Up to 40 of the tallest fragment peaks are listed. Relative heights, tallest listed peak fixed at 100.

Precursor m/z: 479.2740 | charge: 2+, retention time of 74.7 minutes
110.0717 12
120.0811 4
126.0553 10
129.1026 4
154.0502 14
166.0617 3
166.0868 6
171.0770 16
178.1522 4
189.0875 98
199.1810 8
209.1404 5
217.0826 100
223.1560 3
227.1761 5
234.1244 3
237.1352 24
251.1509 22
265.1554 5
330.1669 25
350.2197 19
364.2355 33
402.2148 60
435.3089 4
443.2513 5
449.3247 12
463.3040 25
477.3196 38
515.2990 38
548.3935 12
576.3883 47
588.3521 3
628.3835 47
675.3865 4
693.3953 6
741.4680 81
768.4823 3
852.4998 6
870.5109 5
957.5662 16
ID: SELLIHVF
Probability correct: 85%
Not ruled out: SELILHFV - 15%
Different peptides fit this precursor.
Chemical formula: C46H72N10O12 | Monoisotopic mass: 956.5331 Da | Share of listed intensity explained: 82% | Bonds covered: 7 of 7 | Source protein: Protein kinase C iota type (PRKCI, P41743) | Protein positions: 99-106 | Organism: Homo sapiens | Measured neutral mass: 956.533 Da | Order not fixed by the main ion series: none
Annotated peaks for the leading candidate:
217.0826	b2
189.0875	a2
741.4680	y6
402.2148	y3
628.3835	y5
477.3196	internal LLIH
515.2990	y4
364.2355	internal LIH
330.1669	b3
463.3040	internal LIHV
237.1352	internal HV
251.1509	internal IH
350.2197	internal IHV
110.0717	H immonium
199.1810	internal LL-CO
852.4998	y7-H2O
693.3953	b6
166.0868	y1
209.1404	internal HV-CO
443.2513	b4
227.1761	internal LL
265.1554	y2
870.5109	y7
120.0811	F immonium
675.3865	b6-H2O
223.1560	internal IH-CO

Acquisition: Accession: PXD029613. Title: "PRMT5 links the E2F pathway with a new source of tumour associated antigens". Biological source: Homo sapiens. Recorded for this sample: strain: HCT116; material: colon cancer cells. Measurement was carried out with no protease digestion. The mass spectrometer was Orbitrap Fusion Lumos.